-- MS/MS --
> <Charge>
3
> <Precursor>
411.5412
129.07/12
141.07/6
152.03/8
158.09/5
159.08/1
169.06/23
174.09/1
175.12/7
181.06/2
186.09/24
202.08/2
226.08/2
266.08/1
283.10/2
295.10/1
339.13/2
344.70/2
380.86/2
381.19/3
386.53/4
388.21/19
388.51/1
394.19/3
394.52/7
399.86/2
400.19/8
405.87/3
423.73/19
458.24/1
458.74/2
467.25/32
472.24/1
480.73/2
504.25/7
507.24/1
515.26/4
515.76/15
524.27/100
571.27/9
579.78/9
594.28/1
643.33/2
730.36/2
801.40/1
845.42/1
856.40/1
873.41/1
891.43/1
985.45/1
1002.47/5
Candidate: GQNSASR[Dimethyl]GGSQR (confidence 0.90)
Mods: dimethylation on R7
Bond coverage: 7 of 11
Source protein: Double-strand break repair protein MRE11 (MRE11, P49959)
Species: Homo sapiens
Precursor neutral mass: 1231.602 Da
Explained peaks: 141.07 SA-H2O internal, 158.09 a2, 159.08 SA internal, 169.06 b2-NH3, 174.09 NS-CO internal, 175.12 y1, 186.09 b2, 202.08 NS internal, 283.10 b3-NH3, 344.70 y6^2+, 388.21 y7^2+, 405.87 precursor-NH3^3+, 423.73 y8^2+, 458.24 y9-H2O^2+, 458.74 y9-H2O^2+ isotope, 467.25 y9^2+, 504.25 y5, 515.26 y10-H2O^2+, 515.76 y10-NH3^2+, 524.27 y10^2+, 579.78 y11-NH3^2+

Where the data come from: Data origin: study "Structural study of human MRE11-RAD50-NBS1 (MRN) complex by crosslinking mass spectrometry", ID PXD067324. Source species: Homo sapiens. Conditions of this sample: material: purified recombinant MRN complex with ATM and DNA; strain: Expi293F (expression host); treatment: BS3 crosslinking with 80 bp dsDNA, ATP and ATM; extract: in-gel trypsin digest. Digestion was done with trypsin. Data were collected on Orbitrap Exploris 480. Where isotope peaks gave a fragment's charge, it was converted to its singly charged m/z.